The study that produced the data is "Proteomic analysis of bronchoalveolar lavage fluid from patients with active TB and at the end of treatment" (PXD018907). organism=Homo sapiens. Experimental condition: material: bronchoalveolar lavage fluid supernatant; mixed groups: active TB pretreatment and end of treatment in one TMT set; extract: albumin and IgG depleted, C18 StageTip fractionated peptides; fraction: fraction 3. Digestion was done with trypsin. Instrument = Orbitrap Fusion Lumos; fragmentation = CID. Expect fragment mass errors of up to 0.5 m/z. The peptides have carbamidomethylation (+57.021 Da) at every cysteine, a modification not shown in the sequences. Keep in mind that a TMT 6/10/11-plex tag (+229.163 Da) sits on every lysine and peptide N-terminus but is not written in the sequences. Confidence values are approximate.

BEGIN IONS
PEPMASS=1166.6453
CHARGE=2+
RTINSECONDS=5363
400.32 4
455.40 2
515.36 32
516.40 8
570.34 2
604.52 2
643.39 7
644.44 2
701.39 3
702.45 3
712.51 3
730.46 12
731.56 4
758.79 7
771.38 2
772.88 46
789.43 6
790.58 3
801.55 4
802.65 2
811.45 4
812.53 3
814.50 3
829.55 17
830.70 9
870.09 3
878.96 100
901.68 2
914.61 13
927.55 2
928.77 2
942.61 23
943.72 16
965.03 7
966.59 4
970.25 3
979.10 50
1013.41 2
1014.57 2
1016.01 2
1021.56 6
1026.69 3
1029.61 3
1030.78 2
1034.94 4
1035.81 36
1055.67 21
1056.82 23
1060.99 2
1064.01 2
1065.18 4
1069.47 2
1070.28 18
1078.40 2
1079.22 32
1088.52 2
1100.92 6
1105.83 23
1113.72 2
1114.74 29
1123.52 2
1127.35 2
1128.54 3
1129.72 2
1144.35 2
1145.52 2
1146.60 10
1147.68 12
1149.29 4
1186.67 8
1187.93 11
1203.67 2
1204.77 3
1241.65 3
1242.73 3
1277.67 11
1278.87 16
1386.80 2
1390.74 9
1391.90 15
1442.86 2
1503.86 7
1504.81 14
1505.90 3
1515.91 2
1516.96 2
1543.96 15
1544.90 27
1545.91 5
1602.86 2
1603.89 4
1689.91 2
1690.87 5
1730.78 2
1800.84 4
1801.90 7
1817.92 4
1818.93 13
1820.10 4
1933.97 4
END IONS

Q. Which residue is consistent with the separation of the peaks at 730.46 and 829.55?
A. Subtraction gives 99.09, which matches the residue mass of valine (V) (99.07).

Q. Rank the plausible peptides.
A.
#1 AVDQSVLLMKPDAELSAS	very high, 99%

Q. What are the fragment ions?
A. y8 = 789.43, y9 = 1146.60, y10 = 1277.67, y11 = 1390.74, y12 = 1503.86, y13 = 1602.86, y15 = 1817.92, b2 = 400.32, b3 = 515.36, b4 = 643.39, b5 = 730.46, b6 = 829.55, b7 = 942.61, b8 = 1055.67, b9 = 1186.67, b10 = 1543.96, b10^2 = 772.88, b12^2 = 878.96, b5-H2O = 712.51, b6-H2O = 811.45, a5 = 702.45, a6 = 801.55, a7 = 914.61, b3 iso1 = 516.40, b4 iso1 = 644.44, b5 iso1 = 731.56, y8 iso1 = 790.58, b6 iso1 = 830.70, b7 iso1 = 943.72

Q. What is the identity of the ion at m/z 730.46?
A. The ion observed at m/z 730.46 is b5. It represents the first 5 residues (AVDQS), charge 1+.

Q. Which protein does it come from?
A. Alpha-2-macroglobulin (A2M, P01023), residues 599 to 616.

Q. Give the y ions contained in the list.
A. y8, y9, y10, y11, y12, y13 and y15.

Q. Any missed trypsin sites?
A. No missed sites.